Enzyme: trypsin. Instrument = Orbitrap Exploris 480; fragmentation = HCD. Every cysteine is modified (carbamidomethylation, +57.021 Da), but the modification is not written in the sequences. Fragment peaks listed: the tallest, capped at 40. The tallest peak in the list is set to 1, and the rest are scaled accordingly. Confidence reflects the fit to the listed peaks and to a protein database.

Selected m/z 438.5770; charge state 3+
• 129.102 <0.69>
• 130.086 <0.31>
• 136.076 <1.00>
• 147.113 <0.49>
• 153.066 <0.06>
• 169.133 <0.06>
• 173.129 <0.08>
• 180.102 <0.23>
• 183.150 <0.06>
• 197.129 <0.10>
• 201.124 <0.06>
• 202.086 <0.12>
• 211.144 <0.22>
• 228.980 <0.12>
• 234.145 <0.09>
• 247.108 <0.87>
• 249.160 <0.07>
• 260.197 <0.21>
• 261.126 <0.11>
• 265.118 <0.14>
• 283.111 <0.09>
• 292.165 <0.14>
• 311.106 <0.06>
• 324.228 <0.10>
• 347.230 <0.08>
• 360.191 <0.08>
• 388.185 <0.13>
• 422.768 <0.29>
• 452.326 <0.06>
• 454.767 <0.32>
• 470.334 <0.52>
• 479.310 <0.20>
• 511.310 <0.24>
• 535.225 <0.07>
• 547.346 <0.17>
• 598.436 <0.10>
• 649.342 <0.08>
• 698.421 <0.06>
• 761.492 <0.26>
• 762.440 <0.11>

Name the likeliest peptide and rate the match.
EYLM(+15.99)YKPLIK (prob. 99%)

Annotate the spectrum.
y1-H2O at 129.102 | y1-NH3 at 130.086 | imm Y at 136.076 | y1 at 147.113 | int(PL-CO) at 183.150 | int(PL) at 211.144 | y2 at 260.197 | int(LM(+15.99)) at 261.126 | a2 at 265.118 | int(M(+15.99)Y-CO) at 283.111 | int(YK) at 292.165 | int(M(+15.99)Y) at 311.106 | int(PLI) at 324.228 | b3-H2O at 388.185 | y7-CH4SO++ at 422.768 | y4-H2O at 452.326 | y7++ at 454.767 | y4 at 470.334 | y8-CH4SO++ at 479.310 | y8++ at 511.310 | b4-H2O at 535.225 | y6 at 761.492